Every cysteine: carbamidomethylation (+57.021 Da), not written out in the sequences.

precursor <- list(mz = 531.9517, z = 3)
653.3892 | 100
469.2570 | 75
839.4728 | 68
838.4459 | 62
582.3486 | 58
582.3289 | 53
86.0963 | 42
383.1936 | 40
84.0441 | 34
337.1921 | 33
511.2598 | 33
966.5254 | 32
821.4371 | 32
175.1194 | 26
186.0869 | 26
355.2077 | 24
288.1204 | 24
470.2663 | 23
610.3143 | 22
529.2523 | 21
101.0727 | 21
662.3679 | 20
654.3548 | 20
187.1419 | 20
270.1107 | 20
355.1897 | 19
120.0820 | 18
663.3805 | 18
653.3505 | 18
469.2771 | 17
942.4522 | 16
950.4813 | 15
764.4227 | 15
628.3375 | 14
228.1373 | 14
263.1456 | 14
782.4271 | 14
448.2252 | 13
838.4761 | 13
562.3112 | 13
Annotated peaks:
mz,ion
84.0441,immonium E-H2O
86.0963,immonium L/I
101.0727,immonium Q
120.0820,immonium F
175.1194,y1
186.0869,internal-QG
228.1373,internal-QV
270.1107,b3-H2O
288.1204,b3
383.1936,b4-H2O
469.2570,y3
469.2771,internal-IQVQ
511.2598,b5-H2O
529.2523,b5
582.3486,y4
610.3143,b6-H2O
628.3375,b6
653.3892,y5
764.4227,y6-NH3
821.4371,y7-NH3
838.4459,y7
966.5254,y8
Rank 1: EGTIQVQGQALFFR
Match probability: 99%
Elemental formula: C72H112N20O21
Theoretical neutral mass: 1592.8311 Da
Mass error: +1.4 ppm
Matched intensity: 64%
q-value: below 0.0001
From protein: Putative protein-lysine deacylase ABHD14B (ABHD14B, Q96IU4)
Residues: 9-22
Precursor neutral mass: 1592.833 Da

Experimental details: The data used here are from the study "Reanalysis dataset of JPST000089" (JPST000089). The sample under study is from Homo sapiens. Proteolysis was carried out with trypsin. For these measurements the instrument was TripleTOF 5600.